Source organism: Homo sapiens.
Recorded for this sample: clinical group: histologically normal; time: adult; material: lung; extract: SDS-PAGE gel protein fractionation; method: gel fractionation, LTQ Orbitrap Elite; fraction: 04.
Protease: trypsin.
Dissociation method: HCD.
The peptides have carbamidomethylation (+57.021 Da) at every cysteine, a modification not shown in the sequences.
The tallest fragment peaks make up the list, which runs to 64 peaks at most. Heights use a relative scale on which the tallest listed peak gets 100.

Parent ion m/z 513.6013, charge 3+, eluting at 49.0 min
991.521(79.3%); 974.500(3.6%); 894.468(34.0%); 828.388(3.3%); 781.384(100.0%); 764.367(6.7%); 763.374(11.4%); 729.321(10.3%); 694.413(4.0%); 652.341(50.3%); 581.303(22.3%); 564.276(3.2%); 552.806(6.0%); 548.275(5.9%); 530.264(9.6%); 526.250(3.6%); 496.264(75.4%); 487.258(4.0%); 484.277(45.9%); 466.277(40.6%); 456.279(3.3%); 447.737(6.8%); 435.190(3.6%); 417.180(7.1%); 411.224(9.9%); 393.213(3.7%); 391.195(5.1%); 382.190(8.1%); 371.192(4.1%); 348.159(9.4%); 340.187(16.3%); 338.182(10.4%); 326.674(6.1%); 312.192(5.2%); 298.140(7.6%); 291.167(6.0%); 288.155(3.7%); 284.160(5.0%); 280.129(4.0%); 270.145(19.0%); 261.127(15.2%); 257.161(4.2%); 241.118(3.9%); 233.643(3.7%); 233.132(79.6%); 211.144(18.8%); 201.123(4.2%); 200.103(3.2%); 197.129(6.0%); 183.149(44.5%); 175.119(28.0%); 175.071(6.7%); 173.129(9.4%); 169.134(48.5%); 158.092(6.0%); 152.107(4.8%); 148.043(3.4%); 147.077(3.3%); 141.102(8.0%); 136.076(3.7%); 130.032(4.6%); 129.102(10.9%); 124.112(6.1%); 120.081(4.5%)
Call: M(+15.99)ISSLPIEADKYR
Confidence: 0.99
Chemical formula: C67H111N17O22S | Mass error: +0.7 ppm | Protein: Collagen alpha-6(VI) chain (COL6A6, A6NMZ7) | Protein positions: 53-65 | Measured neutral mass: 1537.782 Da | Residues whose order the peaks leave open: M1-I2
Marked peaks:
991.521(79.3%) "y8"; 974.500(3.6%) "y8-NH3"; 894.468(34.0%) "y7"; 828.388(3.3%) "none"; 781.384(100.0%) "y6"; 764.367(6.7%) "none"; 763.374(11.4%) "y6-H2O"; 729.321(10.3%) "none"; 694.413(4.0%) "b7-CH4SO"; 652.341(50.3%) "y5"; 581.303(22.3%) "y4"; 564.276(3.2%) "y4-NH3"; 552.806(6.0%) "y9^2"; 548.275(5.9%) "b5"; 530.264(9.6%) "b5-H2O"; 526.250(3.6%) "internal PIEAD"; 496.264(75.4%) "y8^2"; 487.258(4.0%) "y8-H2O^2"; 484.277(45.9%) "b5-CH4SO"; 466.277(40.6%) "y3"; 456.279(3.3%) "none"; 447.737(6.8%) "y7^2"; 435.190(3.6%) "b4"; 417.180(7.1%) "b4-H2O"; 411.224(9.9%) "internal PIEA"; 393.213(3.7%) "none"; 391.195(5.1%) "y6^2"; 382.190(8.1%) "y6-H2O^2"; 371.192(4.1%) "b4-CH4SO"; 348.159(9.4%) "b3"; 340.187(16.3%) "internal PIE"; 338.182(10.4%) "y2"; 326.674(6.1%) "y5^2"; 312.192(5.2%) "none"; 298.140(7.6%) "none"; 291.167(6.0%) "none"; 288.155(3.7%) "internal ISS"; 284.160(5.0%) "b3-CH4SO"; 280.129(4.0%) "none"; 270.145(19.0%) "internal ISS-H2O"; 261.127(15.2%) "b2"; 257.161(4.2%) "none"; 241.118(3.9%) "none"; 233.643(3.7%) "y3^2"; 233.132(79.6%) "a2"; 211.144(18.8%) "internal LP"; 201.123(4.2%) "internal IS"; 200.103(3.2%) "none"; 197.129(6.0%) "b2-CH4SO"; 183.149(44.5%) "internal LP-CO"; 175.119(28.0%) "y1"; 175.071(6.7%) "internal SS"; 173.129(9.4%) "internal IS-CO"; 169.134(48.5%) "none"; 158.092(6.0%) "y1-NH3"; 152.107(4.8%) "none"; 148.043(3.4%) "none"; 147.077(3.3%) "internal SS-CO"; 141.102(8.0%) "none"; 136.076(3.7%) "immonium Y"; 130.032(4.6%) "none"; 129.102(10.9%) "none"; 124.112(6.1%) "none"; 120.081(4.5%) "none"